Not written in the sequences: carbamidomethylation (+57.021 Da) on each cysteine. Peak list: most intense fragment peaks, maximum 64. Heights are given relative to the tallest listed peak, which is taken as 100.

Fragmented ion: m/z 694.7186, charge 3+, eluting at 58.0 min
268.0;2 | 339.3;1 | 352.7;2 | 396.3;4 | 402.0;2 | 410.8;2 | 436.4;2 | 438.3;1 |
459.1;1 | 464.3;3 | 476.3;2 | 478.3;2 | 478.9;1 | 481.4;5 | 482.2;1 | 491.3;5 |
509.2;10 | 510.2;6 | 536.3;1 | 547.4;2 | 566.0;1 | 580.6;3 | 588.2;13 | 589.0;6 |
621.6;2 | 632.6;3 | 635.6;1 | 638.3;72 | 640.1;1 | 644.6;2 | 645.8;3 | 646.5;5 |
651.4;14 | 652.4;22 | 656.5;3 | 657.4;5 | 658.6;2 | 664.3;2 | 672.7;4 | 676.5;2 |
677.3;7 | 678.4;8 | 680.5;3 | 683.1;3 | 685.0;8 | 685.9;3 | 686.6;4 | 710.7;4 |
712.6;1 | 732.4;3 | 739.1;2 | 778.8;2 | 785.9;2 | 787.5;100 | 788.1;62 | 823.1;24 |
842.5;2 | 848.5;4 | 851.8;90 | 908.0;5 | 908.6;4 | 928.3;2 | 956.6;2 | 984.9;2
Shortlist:
  LGPLGAPGEDGR(+6)PGPPGSIGIR(+6) - 99%
Formula: C78[13C]12H148N28O28
Intensity explained: 61%
Bond coverage: 9 of 21
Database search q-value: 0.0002
Protein: Collagen alpha-2(V) chain (Col5a2, Q3U962)
Position in protein: 585-606
Organism: Mus musculus
Observed mass: 2081.134 Da
Residues whose order the peaks leave open: L1-G2, D10-S18, I19-R22
Peak annotations:
268.0;2 (unassigned) | 339.3;1 (unassigned) | 352.7;2 (unassigned) | 396.3;4 (unassigned) | 402.0;2 (unassigned) | 410.8;2 (unassigned) | 436.4;2 (unassigned) | 438.3;1 (unassigned) |
459.1;1 (unassigned) | 464.3;3 (y4) | 476.3;2 (unassigned) | 478.3;2 (unassigned) | 478.9;1 (unassigned) | 481.4;5 (unassigned) | 482.2;1 (unassigned) | 491.3;5 (b6-H2O) |
509.2;10 (b6) | 510.2;6 (unassigned) | 536.3;1 (unassigned) | 547.4;2 (unassigned) | 566.0;1 (unassigned) | 580.6;3 (unassigned) | 588.2;13 (y12²⁺ or b7-H2O) | 589.0;6 (unassigned) |
621.6;2 (unassigned) | 632.6;3 (unassigned) | 635.6;1 (unassigned) | 638.3;72 (y20³⁺) | 640.1;1 (unassigned) | 644.6;2 (unassigned) | 645.8;3 (y13²⁺) | 646.5;5 (unassigned) |
651.4;14 (y21-H2O³⁺ or y21-NH3³⁺) | 652.4;22 (unassigned) | 656.5;3 (unassigned) | 657.4;5 (unassigned) | 658.6;2 (unassigned) | 664.3;2 (unassigned) | 672.7;4 (unassigned) | 676.5;2 (unassigned) |
677.3;7 (unassigned) | 678.4;8 (unassigned) | 680.5;3 (unassigned) | 683.1;3 (unassigned) | 685.0;8 (unassigned) | 685.9;3 (unassigned) | 686.6;4 (unassigned) | 710.7;4 (y14²⁺) |
712.6;1 (unassigned) | 732.4;3 (unassigned) | 739.1;2 (y15²⁺) | 778.8;2 (unassigned) | 785.9;2 (unassigned) | 787.5;100 (y16²⁺) | 788.1;62 (unassigned) | 823.1;24 (y17²⁺) |
842.5;2 (unassigned) | 848.5;4 (unassigned) | 851.8;90 (y18²⁺) | 908.0;5 (y19²⁺) | 908.6;4 (unassigned) | 928.3;2 (unassigned) | 956.6;2 (unassigned) | 984.9;2 (unassigned)

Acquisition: The biological source of the sample is Mus musculus. Conditions of this sample: strain: TtT/GF; material: cultured cells; silac mix: vehicle (light) and TGFβ (heavy); fraction: fraction 13. Digestion was done with trypsin. Instrument: LTQ Orbitrap. Fragment m/z values are accurate only to about 0.5.